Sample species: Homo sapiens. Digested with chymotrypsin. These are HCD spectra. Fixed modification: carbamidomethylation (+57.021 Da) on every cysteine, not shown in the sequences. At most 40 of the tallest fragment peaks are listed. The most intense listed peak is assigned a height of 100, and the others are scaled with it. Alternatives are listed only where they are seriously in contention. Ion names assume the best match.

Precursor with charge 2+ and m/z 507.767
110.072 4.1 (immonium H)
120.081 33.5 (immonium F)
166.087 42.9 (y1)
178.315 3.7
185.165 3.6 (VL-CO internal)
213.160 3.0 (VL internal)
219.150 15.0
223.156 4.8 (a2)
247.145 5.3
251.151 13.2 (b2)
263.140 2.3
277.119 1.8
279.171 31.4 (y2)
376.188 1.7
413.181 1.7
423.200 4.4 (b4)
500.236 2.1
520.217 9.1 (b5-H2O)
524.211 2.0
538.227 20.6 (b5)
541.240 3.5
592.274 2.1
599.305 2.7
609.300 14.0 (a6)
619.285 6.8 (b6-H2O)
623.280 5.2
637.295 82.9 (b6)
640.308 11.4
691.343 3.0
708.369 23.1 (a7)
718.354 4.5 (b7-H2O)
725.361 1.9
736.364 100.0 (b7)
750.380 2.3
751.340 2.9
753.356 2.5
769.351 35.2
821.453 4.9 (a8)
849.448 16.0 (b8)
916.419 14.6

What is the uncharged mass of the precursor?
Multiplying (m/z − 1.00728) by 2 gives a neutral mass of 1013.519 Da.

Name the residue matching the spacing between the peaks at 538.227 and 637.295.
The gap comes to 99.068. The residue that fits is valine (V), residue mass 99.068.

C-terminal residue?
Residue: phenylalanine (F).

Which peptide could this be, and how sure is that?
HLGDDVVLF
How sure: very high
Alternative assignments: none in contention

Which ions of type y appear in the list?
y1 and y2.

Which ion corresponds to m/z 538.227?
The peak at m/z 538.227 belongs to b5, i.e. the first 5 residues (HLGDD), charge 1+.